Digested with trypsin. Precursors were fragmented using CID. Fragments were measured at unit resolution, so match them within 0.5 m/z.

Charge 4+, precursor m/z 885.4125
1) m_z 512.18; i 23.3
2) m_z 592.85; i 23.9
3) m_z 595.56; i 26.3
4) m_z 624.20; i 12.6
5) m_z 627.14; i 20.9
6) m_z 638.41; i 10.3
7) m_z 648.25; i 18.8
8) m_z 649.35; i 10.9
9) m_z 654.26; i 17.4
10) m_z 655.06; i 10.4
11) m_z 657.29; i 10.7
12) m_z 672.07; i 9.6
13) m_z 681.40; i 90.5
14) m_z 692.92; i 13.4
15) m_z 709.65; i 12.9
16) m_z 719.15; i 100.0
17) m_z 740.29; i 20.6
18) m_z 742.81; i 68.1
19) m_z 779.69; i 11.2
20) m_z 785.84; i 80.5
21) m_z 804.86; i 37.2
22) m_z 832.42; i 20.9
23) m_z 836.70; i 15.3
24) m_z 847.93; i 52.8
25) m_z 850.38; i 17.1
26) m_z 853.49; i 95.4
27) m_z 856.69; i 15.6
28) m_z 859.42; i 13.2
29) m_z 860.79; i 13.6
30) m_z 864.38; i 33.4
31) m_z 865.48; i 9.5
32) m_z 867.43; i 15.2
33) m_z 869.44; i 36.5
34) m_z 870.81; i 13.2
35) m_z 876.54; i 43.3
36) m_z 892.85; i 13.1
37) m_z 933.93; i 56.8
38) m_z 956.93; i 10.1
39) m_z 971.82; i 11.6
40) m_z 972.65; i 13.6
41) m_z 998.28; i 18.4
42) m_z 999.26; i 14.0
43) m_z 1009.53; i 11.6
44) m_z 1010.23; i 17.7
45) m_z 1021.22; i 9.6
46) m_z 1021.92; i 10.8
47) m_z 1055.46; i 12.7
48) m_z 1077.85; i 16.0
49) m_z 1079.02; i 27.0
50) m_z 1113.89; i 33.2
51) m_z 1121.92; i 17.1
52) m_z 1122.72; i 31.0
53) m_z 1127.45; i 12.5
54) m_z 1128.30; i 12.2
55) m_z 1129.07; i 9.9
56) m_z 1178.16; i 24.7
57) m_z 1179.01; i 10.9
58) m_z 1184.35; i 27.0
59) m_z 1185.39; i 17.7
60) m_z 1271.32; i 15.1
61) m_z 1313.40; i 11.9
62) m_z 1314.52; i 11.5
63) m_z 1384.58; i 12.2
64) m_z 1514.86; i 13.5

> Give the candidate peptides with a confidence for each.
[TMT6plex]-EAGHGPGK[TMT6plex]DEMTDEELAEGEEEIDHAER 0.99

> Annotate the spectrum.
512.18 is y4; 627.14 is y5; 740.29 is y6; 869.44 is y7; 998.28 is y8; 1127.45 is y9; 1184.35 is y10; 592.85 is y10^2; 1313.40 is y11; 657.29 is y11^2; 1384.58 is y12; 692.92 is y12^2; 972.65 is y24^3; 624.20 is b4; 654.26 is b9^2; 956.93 is b14^2; 638.41 is b14^3; 1021.92 is b15^2; 1077.85 is b16^2; 1113.89 is b17^2; 742.81 is b17^3; 1178.16 is b18^2; 785.84 is b18^3; 1271.32 is b20^2; 847.93 is b20^3; 933.93 is b22^3; 681.40 is b5 or b15^3; 719.15 is b16^3 or b10^2; 804.86 is b19^3 or y14-H2O^2; 999.26 is y8 iso1; 1185.39 is y10 iso1; 1314.52 is y11 iso1

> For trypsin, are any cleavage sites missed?
1 missed: after K8.

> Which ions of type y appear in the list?
y4, y5, y6, y7, y8, y9, y10, y11, y12 and y24.